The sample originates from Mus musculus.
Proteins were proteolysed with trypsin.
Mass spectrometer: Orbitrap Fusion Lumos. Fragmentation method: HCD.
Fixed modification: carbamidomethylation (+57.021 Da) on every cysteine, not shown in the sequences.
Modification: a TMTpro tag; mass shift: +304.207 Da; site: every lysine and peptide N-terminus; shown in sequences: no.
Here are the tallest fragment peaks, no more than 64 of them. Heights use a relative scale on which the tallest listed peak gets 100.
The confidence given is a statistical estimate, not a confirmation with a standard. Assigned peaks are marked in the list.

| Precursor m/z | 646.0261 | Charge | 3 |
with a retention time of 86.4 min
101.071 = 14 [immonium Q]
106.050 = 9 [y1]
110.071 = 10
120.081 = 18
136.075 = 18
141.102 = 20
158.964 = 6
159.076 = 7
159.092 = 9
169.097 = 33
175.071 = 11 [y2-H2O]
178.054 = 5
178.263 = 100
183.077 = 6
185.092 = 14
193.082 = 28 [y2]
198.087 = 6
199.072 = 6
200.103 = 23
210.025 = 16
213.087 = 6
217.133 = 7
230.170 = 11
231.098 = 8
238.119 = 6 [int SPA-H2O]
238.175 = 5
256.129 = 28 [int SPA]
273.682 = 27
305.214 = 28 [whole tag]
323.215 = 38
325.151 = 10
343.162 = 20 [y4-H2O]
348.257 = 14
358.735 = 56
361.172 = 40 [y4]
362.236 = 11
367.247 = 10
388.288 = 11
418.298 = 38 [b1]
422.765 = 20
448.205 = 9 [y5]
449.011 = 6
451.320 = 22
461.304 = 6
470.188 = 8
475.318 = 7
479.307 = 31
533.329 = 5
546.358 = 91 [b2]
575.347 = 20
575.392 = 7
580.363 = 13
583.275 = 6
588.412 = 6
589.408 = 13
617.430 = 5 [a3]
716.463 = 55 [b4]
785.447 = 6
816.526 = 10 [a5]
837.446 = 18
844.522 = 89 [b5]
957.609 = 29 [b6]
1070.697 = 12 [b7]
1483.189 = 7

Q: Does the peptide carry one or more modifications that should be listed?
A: No, there is none to report.

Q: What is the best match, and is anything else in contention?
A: {"IQVAQLLSTTESPASS": 0.99}

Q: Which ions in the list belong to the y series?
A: y1, y2, y4 and y5.

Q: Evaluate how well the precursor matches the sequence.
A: The calculated m/z is 646.0235, so the error is +4.1 ppm.

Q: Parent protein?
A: Acetyl-CoA carboxylase 2 (Acacb, E9Q4Z2), residues 2433 to 2448.

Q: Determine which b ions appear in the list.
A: b1, b2, b4, b5, b6 and b7.